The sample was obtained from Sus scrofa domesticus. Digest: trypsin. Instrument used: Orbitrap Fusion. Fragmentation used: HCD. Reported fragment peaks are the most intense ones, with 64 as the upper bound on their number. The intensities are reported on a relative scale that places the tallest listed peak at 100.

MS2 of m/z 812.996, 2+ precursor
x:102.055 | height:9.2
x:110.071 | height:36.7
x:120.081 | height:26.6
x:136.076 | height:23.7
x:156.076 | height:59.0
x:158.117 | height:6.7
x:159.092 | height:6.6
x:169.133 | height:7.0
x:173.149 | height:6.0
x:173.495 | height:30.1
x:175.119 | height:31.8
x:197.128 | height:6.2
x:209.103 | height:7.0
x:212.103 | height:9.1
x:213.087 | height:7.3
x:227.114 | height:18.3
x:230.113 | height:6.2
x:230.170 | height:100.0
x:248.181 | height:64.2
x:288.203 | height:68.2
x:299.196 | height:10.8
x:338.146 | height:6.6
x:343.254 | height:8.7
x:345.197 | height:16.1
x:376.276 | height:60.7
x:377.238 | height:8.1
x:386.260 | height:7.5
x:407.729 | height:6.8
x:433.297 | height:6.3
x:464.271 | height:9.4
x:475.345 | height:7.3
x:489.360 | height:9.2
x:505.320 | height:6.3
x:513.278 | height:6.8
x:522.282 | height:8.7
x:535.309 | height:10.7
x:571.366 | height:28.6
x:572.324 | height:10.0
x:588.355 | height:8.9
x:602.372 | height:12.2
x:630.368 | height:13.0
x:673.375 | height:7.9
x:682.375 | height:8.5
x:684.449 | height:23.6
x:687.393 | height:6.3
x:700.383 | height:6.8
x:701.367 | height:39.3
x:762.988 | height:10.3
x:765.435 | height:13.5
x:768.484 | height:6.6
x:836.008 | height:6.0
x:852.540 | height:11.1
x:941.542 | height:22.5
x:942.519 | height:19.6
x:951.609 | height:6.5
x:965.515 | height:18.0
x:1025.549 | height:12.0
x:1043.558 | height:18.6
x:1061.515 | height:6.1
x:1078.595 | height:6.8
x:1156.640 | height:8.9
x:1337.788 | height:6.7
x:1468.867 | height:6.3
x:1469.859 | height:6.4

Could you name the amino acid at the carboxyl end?
Arginine [R].

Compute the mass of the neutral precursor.
By the relation M = (m/z − 1.00728) × 2, M is 1623.977 Da.

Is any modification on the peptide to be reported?
Yes. Modification entry: a TMT 6/10/11-plex tag on the N-terminus and succinylation on K2.

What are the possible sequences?
- (tmt)-LK(succ)LPAVVTADLR | fairly high, 90%

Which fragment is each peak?
175.119 y1
230.170 whole tag
288.203 y2
343.254 b1
571.366 b2
684.449 b3
852.540 b5
941.542 y9
951.609 b6
1337.788 b10

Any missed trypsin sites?
The peptide contains none.

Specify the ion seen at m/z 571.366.
The peak at m/z 571.366 is the ion b2, which here means the first 2 residues (LK), charge 1+.

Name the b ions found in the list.
b1, b2, b3, b5, b6 and b10.

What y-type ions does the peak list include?
y1, y2 and y9.